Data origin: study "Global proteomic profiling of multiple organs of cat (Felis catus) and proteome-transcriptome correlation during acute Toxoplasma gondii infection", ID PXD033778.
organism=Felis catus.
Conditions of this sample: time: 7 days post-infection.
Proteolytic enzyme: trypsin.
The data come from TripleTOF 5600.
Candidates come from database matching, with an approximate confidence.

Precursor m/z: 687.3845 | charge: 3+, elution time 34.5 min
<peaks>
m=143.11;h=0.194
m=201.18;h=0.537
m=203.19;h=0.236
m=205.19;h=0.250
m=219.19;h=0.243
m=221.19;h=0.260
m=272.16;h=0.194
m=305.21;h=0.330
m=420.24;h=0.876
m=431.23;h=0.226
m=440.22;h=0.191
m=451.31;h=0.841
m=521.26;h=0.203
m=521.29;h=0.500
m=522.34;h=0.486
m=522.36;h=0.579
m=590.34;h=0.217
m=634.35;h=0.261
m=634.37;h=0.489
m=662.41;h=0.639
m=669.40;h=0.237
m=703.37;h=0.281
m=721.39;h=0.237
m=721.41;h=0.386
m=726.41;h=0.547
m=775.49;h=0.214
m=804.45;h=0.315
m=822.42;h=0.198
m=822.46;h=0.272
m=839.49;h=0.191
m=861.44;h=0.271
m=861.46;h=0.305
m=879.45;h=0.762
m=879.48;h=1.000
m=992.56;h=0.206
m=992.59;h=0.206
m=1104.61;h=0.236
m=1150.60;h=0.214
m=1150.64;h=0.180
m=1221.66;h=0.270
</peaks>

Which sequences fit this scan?
(+304.21)-DTLSTGLTGALGM(+15.99)AK(+304.21)
Probability: 99%

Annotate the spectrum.
y1 at 451.31, y2 at 522.36, y3 at 669.40, y4 at 726.41, y5 at 839.49, b1 at 420.24, b2 at 521.29, b3 at 634.37, b4 at 721.41, b5 at 822.46, b6 at 879.48, b7 at 992.56, b9 at 1150.64, b10 at 1221.66, y4-64 at 662.41, b5-18 at 804.45, b6-18 at 861.46, internal TGL at 272.16, tag ion at 305.21

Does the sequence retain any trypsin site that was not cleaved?
None.